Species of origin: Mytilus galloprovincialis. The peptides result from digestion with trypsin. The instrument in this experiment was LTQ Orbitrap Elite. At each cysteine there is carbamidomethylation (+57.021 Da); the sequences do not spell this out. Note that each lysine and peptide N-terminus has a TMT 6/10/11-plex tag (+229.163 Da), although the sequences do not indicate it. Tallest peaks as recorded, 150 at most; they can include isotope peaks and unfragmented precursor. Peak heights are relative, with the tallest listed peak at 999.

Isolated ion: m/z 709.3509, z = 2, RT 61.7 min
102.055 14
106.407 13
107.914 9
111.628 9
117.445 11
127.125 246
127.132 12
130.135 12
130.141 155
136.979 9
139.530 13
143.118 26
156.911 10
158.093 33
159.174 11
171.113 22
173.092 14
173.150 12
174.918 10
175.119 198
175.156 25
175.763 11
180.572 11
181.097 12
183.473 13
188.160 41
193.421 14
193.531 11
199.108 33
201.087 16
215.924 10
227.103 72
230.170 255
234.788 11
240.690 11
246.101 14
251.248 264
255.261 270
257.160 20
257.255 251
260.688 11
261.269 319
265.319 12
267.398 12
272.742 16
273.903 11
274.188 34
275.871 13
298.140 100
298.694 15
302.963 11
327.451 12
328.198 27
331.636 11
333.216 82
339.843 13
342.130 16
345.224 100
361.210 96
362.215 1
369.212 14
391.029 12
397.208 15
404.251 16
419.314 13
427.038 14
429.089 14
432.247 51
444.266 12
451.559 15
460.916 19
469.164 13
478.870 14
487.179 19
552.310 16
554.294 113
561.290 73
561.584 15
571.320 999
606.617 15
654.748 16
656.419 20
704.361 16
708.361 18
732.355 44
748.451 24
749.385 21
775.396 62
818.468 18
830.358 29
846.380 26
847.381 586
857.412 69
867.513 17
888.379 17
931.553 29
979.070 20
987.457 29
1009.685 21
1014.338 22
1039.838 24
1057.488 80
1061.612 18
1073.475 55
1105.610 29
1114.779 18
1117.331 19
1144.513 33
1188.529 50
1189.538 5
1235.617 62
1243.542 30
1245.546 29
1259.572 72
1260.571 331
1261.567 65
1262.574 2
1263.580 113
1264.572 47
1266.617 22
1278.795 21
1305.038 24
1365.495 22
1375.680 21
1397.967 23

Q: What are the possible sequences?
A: MAEGNDPEAVR
How sure: 0.99
Next best: n/a

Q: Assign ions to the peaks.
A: 175.119 = y1 +R, 274.188 = y2 +V, 345.224 = y3 +A, 571.320 = y5 +PE, 857.412 = y8 +GND, 1057.488 = y10 +AE, 361.210 = b1 +M, 432.247 = b2 +A, 561.290 = b3 +E, 732.355 = b5 +GN, 847.381 = b6 +D, 1073.475 = b8 +PE, 1144.513 = b9 +A, 158.093 = y1-17, 257.160 = y2-17, 328.198 = y3-17, 554.294 = y5-17, 830.358 = b6-17, 333.216 = a1, 404.251 = a2, 704.361 = a5, 143.118 = internal AV-28, 171.113 = internal AV, 173.092 = internal AE-28, 199.108 = internal PE-28, 201.087 = internal AE, 227.103 = internal PE, 298.140 = internal PEA, 342.130 = internal DPE, 397.208 = internal PEAV, 102.055 = E immonium, 230.170 = whole tag, 127.125 = reporter ion, 127.132 = reporter ion, 130.135 = reporter ion, 130.141 = reporter ion, 362.215 = b1 M+1